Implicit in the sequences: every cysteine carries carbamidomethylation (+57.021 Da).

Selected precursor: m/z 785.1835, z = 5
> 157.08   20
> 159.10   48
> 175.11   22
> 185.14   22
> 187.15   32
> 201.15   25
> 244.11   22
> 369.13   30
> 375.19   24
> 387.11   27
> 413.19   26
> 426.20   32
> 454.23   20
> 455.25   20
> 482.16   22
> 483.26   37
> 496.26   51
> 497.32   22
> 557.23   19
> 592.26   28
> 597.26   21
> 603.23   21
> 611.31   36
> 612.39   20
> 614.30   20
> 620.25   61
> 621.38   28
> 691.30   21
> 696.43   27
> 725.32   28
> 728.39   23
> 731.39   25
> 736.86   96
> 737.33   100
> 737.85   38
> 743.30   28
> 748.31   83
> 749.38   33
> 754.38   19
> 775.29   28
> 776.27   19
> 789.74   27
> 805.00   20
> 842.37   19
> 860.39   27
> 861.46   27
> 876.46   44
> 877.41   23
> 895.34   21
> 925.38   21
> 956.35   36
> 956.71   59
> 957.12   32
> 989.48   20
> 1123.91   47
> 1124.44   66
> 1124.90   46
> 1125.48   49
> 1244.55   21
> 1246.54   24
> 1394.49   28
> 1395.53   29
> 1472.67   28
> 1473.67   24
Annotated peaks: 736.86 (y13²⁺); 748.31 (y6); 1124.44 (y21²⁺); 496.26 (y4); 159.10 (imm(W)); 876.46 (y7); 956.35 (y27³⁺); 611.31 (y5); 749.38 (y6 M+1); 369.13 (b3-H2O); 725.32 (b6-H2O); 743.30 (b6); 1472.67 (y13); 387.11 (b3); 731.39 (y6-NH3); 201.15 (b2); 1473.67 (y13 M+1); 1246.54 (y11); 877.41 (y7 M+1); 175.11 (y1); 482.16 (b4-H2O); 497.32 (y4 M+1); 597.26 (b5-H2O); 925.38 (b8-H2O); 989.48 (y8); 157.08 (y1-H2O); 842.37 (b7)
Candidates:
  EAWLDQVTIPATNVHPMETGSGDPEADALKHDAHLR (prob. 90%)
Calculated monoisotopic mass: 3920.8752 Da
Precursor error: +1.5 ppm
Matched intensity: 45%
Cleavages seen: 14 of 35
Source protein: 6-phosphogluconolactonase (pgl, Q118T7)
Location: 87-122
Precursor neutral mass: 3920.881 Da
Stretches of unproven order: E1-A2, L4-Q6, T8-I9, P10-H15, P16-D23, P24-E25, A26-A28, A33-L35

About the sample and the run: Sample: Trichodesmium erythraeum IMS101. Sample details: strain: IMS101. Peptides were produced with trypsin as the protease. Data were collected on Orbitrap Fusion. The fragment scans are low resolution (about ±0.5 m/z).